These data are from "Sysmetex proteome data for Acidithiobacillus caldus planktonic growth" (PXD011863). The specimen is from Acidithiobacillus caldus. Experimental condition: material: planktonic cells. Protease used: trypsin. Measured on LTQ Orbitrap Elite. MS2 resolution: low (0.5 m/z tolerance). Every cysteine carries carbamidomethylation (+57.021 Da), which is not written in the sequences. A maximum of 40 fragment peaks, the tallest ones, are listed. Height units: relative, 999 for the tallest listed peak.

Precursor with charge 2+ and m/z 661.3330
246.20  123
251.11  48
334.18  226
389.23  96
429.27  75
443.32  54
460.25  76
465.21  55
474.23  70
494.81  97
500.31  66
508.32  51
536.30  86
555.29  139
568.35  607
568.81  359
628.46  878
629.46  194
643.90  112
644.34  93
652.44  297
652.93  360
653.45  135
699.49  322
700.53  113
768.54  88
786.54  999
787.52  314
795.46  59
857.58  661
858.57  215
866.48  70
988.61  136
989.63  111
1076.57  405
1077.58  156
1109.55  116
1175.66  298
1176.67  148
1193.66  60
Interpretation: GEFMASAPREVK
Probability correct: 99%
Alternative assignments: none
Modifications: none; Matched intensity: 77%; Bonds covered: 9 of 11; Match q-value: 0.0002; Precursor neutral mass: 1320.651 Da
Fragment assignments: y_2 at 246.20 | y_5 at 628.46 | y_6 at 699.49 | y_7 at 786.54 | y_8 at 857.58 | y_8++ at 429.27 | y_9 at 988.61 | y_9++ at 494.81 | y_10++ at 568.35 | b_3 at 334.18 | b_4 at 465.21 | b_5 at 536.30 | b_9++ at 474.23 | b_10 at 1076.57 | b_11 at 1175.66 | y_7-H2O at 768.54 | a_5 at 508.32 | precursor-H2O++ at 652.44 | y_5 isotope at 629.46 | y_6 isotope at 700.53 | y_7 isotope at 787.52 | y_8 isotope at 858.57 | b_10 isotope at 1077.58 | b_11 isotope at 1176.67